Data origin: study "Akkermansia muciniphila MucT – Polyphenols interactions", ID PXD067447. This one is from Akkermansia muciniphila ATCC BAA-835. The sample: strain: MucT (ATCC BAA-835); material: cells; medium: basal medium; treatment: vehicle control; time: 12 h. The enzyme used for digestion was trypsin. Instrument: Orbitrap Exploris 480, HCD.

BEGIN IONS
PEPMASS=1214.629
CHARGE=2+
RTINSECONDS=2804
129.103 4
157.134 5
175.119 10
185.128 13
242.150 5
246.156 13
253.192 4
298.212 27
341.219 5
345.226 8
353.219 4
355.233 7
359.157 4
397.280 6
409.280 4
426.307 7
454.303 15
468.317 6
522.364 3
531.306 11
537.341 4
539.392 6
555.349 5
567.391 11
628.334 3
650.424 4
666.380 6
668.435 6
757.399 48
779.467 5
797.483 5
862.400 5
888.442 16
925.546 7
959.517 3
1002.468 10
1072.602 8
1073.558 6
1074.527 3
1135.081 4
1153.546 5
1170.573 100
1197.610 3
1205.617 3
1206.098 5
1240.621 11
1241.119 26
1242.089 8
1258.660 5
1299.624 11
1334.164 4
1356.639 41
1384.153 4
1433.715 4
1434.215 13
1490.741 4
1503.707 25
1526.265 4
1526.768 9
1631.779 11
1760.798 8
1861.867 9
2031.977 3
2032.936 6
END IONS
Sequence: ALLVGLTEQFGEPANMPEWVAR (confidence 90%)
PTMs: none | Molecular formula: C110H170N28O32S | Calculated mass: 2427.2257 Da
Peak assignments: 157.134 a2 | 175.119 y1 | 185.128 b2 | 246.156 y2 | 298.212 b3 | 345.226 y3 | 359.157 internal-TEQ | 397.280 b4 | 426.307 a5 | 454.303 b5 | 531.306 y4 | 539.392 a6 | 567.391 b6 | 650.424 b7-H2O | 668.435 b7 | 757.399 y6 | 779.467 b8-H2O | 797.483 b8 | 888.442 y7 | 925.546 b9 | 1002.468 y8 | 1072.602 b10 | 1153.546 y10-NH3 | 1170.573 y10 | 1205.617 parent-H2O^2 | 1206.098 parent-NH3^2 | 1258.660 b12 | 1299.624 y11 | 1356.639 y12 | 1503.707 y13 | 1631.779 y14 | 1760.798 y15 | 1861.867 y16 | 2031.977 y18